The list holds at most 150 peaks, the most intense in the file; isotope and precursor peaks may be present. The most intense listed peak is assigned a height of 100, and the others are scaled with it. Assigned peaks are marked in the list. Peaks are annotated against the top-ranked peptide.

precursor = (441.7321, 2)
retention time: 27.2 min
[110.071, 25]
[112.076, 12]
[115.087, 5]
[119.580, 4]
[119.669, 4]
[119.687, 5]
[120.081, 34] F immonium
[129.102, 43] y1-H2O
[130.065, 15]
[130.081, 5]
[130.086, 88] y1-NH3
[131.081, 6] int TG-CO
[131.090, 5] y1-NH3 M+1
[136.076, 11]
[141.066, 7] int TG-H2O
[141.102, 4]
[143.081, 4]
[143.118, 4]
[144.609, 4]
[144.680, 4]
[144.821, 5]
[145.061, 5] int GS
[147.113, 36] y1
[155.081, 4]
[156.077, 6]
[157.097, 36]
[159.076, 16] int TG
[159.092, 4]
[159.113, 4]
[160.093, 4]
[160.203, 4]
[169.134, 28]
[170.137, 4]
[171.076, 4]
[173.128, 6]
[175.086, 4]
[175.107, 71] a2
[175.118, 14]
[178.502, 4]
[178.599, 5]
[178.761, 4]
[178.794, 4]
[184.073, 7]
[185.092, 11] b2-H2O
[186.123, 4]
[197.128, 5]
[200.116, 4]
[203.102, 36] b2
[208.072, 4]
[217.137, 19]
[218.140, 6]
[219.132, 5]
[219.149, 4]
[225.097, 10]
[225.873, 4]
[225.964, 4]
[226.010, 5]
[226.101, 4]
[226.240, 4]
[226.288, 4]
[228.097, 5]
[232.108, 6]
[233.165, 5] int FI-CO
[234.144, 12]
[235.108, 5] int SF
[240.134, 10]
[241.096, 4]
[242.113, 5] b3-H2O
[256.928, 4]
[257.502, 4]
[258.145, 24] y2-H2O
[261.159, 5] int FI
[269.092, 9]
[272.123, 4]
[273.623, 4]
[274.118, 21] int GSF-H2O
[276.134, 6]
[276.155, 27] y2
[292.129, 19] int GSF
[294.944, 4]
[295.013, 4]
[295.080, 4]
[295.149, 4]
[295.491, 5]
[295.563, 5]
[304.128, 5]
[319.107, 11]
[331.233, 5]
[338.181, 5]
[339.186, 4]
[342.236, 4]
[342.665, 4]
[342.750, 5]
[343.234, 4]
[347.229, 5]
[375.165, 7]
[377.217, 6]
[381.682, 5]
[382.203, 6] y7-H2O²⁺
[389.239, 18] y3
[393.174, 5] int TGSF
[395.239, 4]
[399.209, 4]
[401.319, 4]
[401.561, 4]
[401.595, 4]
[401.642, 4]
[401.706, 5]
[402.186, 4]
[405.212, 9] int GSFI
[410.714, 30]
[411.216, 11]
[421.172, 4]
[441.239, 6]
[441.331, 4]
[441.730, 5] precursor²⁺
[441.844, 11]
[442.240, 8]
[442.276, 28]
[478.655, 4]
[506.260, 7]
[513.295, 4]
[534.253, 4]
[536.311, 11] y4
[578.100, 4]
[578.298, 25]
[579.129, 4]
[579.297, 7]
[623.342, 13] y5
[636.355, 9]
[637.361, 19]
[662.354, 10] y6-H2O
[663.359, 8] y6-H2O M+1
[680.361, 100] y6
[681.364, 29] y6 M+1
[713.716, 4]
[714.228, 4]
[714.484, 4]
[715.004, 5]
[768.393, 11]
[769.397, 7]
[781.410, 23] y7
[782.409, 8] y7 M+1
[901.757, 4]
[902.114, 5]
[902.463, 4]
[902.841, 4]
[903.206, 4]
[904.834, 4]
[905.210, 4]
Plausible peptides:
- TTGSFIEK (99%)
Modifications: none
Bond coverage: 7 of 7
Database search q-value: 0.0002
Source protein: Trehalose 6-phosphate phosphatase (A0A0F7SS07)
Residues: 724-731
Protein's organism: Phaffia rhodozyma
Precursor neutral mass: 881.450 Da

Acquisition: organism=Phaffia rhodozyma. The study asks how the E3 ubiquitin ligase PTR1 regulates carotenoid, sterol and lipid metabolism in the astaxanthin-producing yeast Xanthophyllomyces dendrorhous. Ubiquitinated peptides from wild-type strain CBS 6938 cells were compared with those from a PTR1-disrupted mutant. Sample details: strain: CBS 6938; genotype: wild type; material: cells; time: 12 h culture; extract: K-ε-GG ubiquitin remnant peptide enrichment. The peptides come from proteins digested with trypsin. Fragmentation: HCD; instrument: Q Exactive HF-X.